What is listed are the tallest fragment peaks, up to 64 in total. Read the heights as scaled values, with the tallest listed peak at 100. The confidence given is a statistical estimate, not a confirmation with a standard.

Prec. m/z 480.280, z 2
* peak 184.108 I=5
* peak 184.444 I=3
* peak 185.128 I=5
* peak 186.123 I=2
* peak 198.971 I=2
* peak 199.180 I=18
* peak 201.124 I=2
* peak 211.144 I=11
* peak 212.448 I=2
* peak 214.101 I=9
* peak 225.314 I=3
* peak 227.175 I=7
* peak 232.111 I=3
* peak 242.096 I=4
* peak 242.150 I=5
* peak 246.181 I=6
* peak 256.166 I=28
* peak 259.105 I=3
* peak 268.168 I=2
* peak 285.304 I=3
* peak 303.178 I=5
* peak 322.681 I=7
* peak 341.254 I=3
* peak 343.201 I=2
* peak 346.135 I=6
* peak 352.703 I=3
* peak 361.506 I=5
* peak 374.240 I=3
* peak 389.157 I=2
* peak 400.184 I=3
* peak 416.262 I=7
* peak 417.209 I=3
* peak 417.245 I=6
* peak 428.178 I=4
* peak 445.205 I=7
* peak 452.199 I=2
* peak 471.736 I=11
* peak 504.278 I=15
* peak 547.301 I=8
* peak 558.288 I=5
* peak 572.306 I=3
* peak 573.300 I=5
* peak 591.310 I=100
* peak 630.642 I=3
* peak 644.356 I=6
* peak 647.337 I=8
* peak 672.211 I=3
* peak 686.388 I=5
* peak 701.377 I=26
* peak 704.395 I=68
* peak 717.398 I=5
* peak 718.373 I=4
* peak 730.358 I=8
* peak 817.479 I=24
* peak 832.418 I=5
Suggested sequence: AALLSSGNVK
Match probability: 99%
Alternatives: none in contention
Monoisotopic mass: 958.5447 Da; Share of listed intensity explained: 60%; Backbone bonds with an ion: 6 of 9; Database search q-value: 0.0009; Protein: Eukaryotic translation initiation factor 5B (FUN12, P39730); Residues: 253-262; Species: Saccharomyces cerevisiae; Order taken from the database: G7-N8, V9-K10
Annotated peaks:
internal-AL	185.128
internal-LL-CO	199.180
internal-LS	201.124
internal-LL	227.175
y2	246.181
b3	256.166
internal-SGN	259.105
y3-NH3	343.201
internal-SSGN	346.135
y7++	352.703
y4	417.245
y5	504.278
y6-H2O	573.300
y6	591.310
y7-H2O	686.388
y7	704.395
y8	817.479

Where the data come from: Taxon: Saccharomyces cerevisiae. The study asks whether structural motifs in yeast nucleoporins drive co-translational assembly of nuclear pore subcomplexes. Quantitative mass spectrometry of StrepII-tagged Nsp1 pull-downs compared complex composition between Nup57 wild-type and Nup57 mutant strains (alpha-beta domain deletion and CCS1 chimeras with Nup82). Digested with trypsin. Recorded on Orbitrap Fusion Lumos. The peak lists were processed by MaxQuant, which moves fragments of known charge to their 1+ m/z.